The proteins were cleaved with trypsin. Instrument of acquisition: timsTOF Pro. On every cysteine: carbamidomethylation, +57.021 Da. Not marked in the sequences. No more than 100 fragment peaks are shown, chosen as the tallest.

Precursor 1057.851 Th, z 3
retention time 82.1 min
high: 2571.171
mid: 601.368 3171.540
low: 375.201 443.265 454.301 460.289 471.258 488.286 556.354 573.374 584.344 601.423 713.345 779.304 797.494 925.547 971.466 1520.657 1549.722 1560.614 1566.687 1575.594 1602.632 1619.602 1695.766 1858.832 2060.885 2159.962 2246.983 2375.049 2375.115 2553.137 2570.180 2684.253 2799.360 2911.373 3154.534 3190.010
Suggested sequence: IFNLLPVQSVSDYPQGVEDEQECLHVR, probability 90%
Molecular formula: C139H215N37O46S
Matched intensity: 87%
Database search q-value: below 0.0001
Order not fixed by the main ion series: I1-F2, P6-V7, S11-D12, P14-R27
Peaks accounted for: b3 (375.20) | a4 (460.29) | b4-NH3 (471.26) | b4 (488.29) | a5 (573.37) | b5-NH3 (584.34) | b5 (601.37) | b7 (797.49) | b8 (925.55) | y14 (1695.77) | y15 (1858.83) | y17 (2060.89) | y18 (2159.96) | y19 (2246.98) | y20 (2375.05) | y22-H2O (2553.14) | y22 (2571.17) | y23 (2684.25) | y25 (2911.37) | precursor (3171.54)